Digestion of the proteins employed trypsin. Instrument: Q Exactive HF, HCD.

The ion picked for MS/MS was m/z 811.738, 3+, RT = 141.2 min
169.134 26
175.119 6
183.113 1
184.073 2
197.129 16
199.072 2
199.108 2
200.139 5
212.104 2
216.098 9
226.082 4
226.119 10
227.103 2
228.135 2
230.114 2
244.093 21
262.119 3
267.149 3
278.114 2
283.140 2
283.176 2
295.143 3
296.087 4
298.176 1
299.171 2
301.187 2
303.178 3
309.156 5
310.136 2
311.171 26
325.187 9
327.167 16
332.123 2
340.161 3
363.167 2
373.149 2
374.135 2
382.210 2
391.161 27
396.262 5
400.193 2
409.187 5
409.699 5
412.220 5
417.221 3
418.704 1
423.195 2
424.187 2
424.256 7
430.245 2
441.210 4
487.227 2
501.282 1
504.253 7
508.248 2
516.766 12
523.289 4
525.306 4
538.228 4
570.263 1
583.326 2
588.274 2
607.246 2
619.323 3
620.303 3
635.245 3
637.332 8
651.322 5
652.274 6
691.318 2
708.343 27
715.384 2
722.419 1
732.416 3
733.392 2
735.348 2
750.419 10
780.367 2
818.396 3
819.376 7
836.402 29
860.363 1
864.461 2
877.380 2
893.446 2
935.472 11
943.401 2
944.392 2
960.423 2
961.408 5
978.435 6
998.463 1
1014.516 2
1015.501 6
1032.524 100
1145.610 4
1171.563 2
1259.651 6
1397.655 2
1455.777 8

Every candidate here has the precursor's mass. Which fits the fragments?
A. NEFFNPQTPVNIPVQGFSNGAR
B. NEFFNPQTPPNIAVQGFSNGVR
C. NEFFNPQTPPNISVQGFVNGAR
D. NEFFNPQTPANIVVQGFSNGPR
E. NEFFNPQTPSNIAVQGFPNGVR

(A)
In terms of matched b and y ions, the counts are 20 for A, 8 for B, 10 for C, 8 for D and 8 for E.

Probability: 99%
Peak annotations: 175.119 -> y1; 303.178 -> y3; 417.221 -> y4; 504.253 -> y5; 651.322 -> y6; 708.343 -> y7; 836.402 -> y8; 418.704 -> y8++; 935.472 -> y9; 1032.524 -> y10; 516.766 -> y10++; 1145.610 -> y11; 1259.651 -> y12; 1455.777 -> y14; 244.093 -> b2; 391.161 -> b3; 538.228 -> b4; 652.274 -> b5; 877.380 -> b7; 978.435 -> b8; 400.193 -> y4-NH3; 487.227 -> y5-NH3; 691.318 -> y7-NH3; 818.396 -> y8-H2O; 819.376 -> y8-NH3; 409.699 -> y8-H2O++; 1014.516 -> y10-H2O; 1015.501 -> y10-NH3; 508.248 -> y10-NH3++; 226.082 -> b2-H2O; 373.149 -> b3-H2O; 374.135 -> b3-NH3; 635.245 -> b5-NH3; 860.363 -> b7-NH3; 960.423 -> b8-H2O; 961.408 -> b8-NH3; 216.098 -> a2; 363.167 -> a3; 169.134 -> int PV-CO; 197.129 -> int PV; 199.108 -> int TP; 200.139 -> int NI-CO; 212.104 -> int NP; 226.119 -> int PQ; 228.135 -> int NI; 230.114 -> int QT; 262.119 -> int FN; 267.149 -> int FF-CO; 295.143 -> int FF; 298.176 -> int TPV; 309.156 -> int PQT-H2O; 311.171 -> int PVN; 325.187 -> int NIP; 327.167 -> int PQT; 340.161 -> int NPQ; 382.210 -> int PVQG; 409.187 -> int FFN; 412.220 -> int TPVN; 424.187 -> int EFF; 424.256 -> int PVNI; 441.210 -> int NPQT; 523.289 -> int PQTPV; 637.332 -> int PQTPVN
Probably mixed in: IIPEFMIQGGDFTR, charge 2, m/z 812.42; its peaks: 780.367 -> y7; 893.446 -> y8; 1171.563 -> y10; 1397.655 -> y12